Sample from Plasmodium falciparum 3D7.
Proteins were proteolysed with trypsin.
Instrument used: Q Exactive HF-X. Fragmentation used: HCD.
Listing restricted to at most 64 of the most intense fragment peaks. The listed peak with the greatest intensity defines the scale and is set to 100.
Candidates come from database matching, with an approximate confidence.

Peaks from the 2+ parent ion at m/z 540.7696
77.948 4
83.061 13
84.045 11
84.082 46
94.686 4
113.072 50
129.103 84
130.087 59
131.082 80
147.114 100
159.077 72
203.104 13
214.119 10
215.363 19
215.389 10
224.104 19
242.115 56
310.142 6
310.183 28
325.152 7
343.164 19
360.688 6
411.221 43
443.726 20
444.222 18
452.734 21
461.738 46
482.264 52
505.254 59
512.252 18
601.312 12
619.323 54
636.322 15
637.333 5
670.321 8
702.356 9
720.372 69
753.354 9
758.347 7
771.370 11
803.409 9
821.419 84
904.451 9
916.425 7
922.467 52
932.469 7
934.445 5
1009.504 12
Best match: ASTTTHATYK (confidence 99%)
Modifications: none
Elemental formula: C46H73N13O17
Theoretical neutral mass: 1079.5247 Da
Intensity explained: 80%
Bonds covered: 9 of 9
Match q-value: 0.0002
From protein: Rhoptry-associated protein 2 (PF3D7_0501600, Q8I484)
Residues: 173-182
Organism: Plasmodium falciparum
Precursor neutral mass: 1079.525 Da
Assignments:
  147.11 y1
  821.42 y7
  129.10 y1-18
  131.08 a2
  159.08 b2
  720.37 y6
  130.09 y1-17
  505.25 y9^2+
  242.12 b3-18
  619.32 y5
  922.47 y8
  482.26 y4
  84.08 imm. K-17
  461.74 y8^2+
  411.22 y3
  452.73 y8-18^2+
  343.16 b4-18
  203.10 internal-TT
  1009.50 y9
  601.31 y5-18
  771.37 b8
  803.41 y7-18
  753.35 b8-18
  904.45 y8-18
  702.36 y6-18
  670.32 b7
  916.43 b9-18
  360.69 y6^2+